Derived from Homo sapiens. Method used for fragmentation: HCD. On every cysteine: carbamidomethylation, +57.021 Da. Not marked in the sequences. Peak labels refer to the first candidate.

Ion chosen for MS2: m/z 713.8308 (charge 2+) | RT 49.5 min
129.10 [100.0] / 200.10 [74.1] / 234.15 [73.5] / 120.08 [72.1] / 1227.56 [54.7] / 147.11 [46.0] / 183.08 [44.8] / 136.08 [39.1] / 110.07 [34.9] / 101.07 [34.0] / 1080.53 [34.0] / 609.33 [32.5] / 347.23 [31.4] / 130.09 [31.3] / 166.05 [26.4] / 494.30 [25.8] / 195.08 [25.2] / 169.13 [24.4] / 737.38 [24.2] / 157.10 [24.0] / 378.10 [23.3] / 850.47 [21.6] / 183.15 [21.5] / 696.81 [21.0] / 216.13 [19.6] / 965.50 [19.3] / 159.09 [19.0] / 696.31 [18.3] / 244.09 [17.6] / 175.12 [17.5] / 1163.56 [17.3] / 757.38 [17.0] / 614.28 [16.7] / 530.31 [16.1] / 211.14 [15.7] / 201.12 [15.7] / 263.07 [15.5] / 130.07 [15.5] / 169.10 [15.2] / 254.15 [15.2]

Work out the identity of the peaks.
129.10 [y1-H2O] | 200.10 [b2] | 234.15 [y2] | 120.08 [Imm-F] | 1227.56 [y10] | 147.11 [y1] | 183.08 [b2-NH3] | 101.07 [Imm-Q] | 1080.53 [y9] | 609.33 [y5] | 347.23 [y3] | 130.09 [y1-NH3] | 494.30 [y4] | 737.38 [y6] | 378.10 [internal M[Oxidation]DD] | 850.47 [y7] | 216.13 [y2-H2O] | 965.50 [y8] | 244.09 [internal QD] | 1163.56 [y10-CH4SO] | 614.28 [y10^2] | 201.12 [internal LS] | 263.07 [internal M[Oxidation]D]

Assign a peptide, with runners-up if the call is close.
AQM[Oxidation]DDLQDFLSK
Probability correct: 0.99

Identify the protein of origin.
Inter-alpha-trypsin inhibitor heavy chain H2 (ITIH2, P19823), residues 560 to 571.

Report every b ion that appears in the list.
b2.

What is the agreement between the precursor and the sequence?
Theoretical m/z = 713.8296, thus error = +1.7 ppm.